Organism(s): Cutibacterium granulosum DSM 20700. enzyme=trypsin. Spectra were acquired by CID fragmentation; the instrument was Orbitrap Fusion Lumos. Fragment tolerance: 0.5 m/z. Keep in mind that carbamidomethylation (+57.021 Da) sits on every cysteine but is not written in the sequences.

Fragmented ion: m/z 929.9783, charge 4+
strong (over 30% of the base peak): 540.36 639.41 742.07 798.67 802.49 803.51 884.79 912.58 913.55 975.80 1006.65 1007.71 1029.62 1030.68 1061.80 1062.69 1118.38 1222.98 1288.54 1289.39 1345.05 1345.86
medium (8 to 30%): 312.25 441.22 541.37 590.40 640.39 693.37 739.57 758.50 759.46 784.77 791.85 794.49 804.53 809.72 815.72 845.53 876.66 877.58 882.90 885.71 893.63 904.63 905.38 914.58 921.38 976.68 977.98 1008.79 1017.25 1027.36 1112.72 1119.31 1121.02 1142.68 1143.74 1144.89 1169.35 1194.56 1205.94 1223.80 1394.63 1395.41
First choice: VLSAQGHTVIPQNHIGDWGTQFGMLVQYVVEHR
Estimated confidence: 99%
Could also be: -
Theoretical neutral mass: 3715.8682 Da
Labelled peaks: 312.25: y2; 441.22: y3; 540.36: y4; 541.37: y4 iso1; 639.41: y5; 640.39: y5 iso1; 693.37: b7; 739.57: y12(2+); 742.07: b14(2+); 794.49: b8; 798.67: b15(2+); 802.49: y6; 803.51: y6 iso1; 815.72: b23(3+); 884.79: b17(2+); 893.63: b9; 904.63: y23(3+); 912.58: y7-H2O; 913.55: y7-NH3; 914.58: y7-NH3 iso1; 975.80: y16(2+); 977.98: b18(2+); 1006.65: b10; 1007.71: b10 iso1; 1029.62: y8; 1030.68: y8 iso1; 1061.80: y18(2+); 1118.38: y19(2+); 1121.02: b21(2+); 1142.68: y9; 1143.74: y9 iso1; 1194.56: b22(2+); 1222.98: b23(2+); 1288.54: b24(2+); 1345.05: b25(2+); 1345.86: b13; 1394.63: b26(2+)